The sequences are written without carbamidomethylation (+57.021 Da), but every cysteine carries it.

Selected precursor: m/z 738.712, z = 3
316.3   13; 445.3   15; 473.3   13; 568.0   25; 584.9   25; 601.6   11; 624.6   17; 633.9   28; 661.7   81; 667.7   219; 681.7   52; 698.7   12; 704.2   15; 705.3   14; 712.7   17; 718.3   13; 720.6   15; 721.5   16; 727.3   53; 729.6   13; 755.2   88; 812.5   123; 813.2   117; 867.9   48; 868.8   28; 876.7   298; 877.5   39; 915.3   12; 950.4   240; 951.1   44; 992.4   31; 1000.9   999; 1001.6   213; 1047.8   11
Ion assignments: y17++ 1000.9; y15++ 876.7; y16++ or b8-NH3 950.4; y17+++ 667.7; y14++ 812.5; y13++ 755.2; y17-H2O+++ or y17-NH3+++ 661.7; y12++ 681.7; y16+++ 633.9; y10++ 568.0
First choice: TITFQDFNLSSDLMKAINR
Conf.: 0.99
Molecular formula: C97H156N26O31S
Theoretical neutral mass: 2213.1151 Da
Cleavages seen: 7 of 18
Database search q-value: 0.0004
From protein: DEAD-box ATP-dependent RNA helicase CshA (cshA, P96614)
Residues: 2-20
Organism: Bacillus subtilis
Precursor neutral mass: 2213.114 Da
Stretches of unproven order: T1-I2, N8-L9, S10-R19

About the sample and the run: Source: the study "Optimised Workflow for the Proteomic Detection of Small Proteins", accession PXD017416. Sampled organism(s): Bacillus subtilis subsp. subtilis str. 168. Experimental condition: strain: 168 trp+; material: cells (intracellular proteins); extract: Arg-C digest; method: LTQ Orbitrap Elite, CID. The experiment used CID for fragmentation. The fragment scans are low resolution (about ±0.5 m/z).